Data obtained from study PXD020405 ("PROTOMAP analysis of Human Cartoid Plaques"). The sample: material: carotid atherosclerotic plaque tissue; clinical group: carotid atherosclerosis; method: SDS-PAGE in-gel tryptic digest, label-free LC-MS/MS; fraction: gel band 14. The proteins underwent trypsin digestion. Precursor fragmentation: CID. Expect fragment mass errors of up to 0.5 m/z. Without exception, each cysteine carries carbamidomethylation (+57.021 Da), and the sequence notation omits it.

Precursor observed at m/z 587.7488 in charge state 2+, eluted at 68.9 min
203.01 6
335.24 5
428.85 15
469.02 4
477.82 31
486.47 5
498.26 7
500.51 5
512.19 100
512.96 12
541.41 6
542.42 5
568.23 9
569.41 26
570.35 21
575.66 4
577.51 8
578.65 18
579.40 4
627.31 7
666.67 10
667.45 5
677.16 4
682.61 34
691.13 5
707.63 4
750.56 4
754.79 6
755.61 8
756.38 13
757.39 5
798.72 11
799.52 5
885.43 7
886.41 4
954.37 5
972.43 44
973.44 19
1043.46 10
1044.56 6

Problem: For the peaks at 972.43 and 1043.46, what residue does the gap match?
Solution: Difference 71.03, in line with alanine (A) (residue mass 71.04).

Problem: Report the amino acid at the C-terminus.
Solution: K = lysine.

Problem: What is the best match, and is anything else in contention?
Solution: MASEEEYSTK
Match confidence: 99%

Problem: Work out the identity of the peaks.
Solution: 335.24: y3 +STK, 498.26: y4 +Y, 627.31: y5 +E, 756.38: y6 +E, 885.43: y7 +E, 972.43: y8 +S, 1043.46: y9 +A, 203.01: b2 +MA, 677.16: b6, 954.37: y8-H2O, 477.82: y8-H2O^2, 578.65: prec-H2O^2, 757.39: y6 M+1, 886.41: y7 M+1, 973.44: y8 M+1, 1044.56: y9 M+1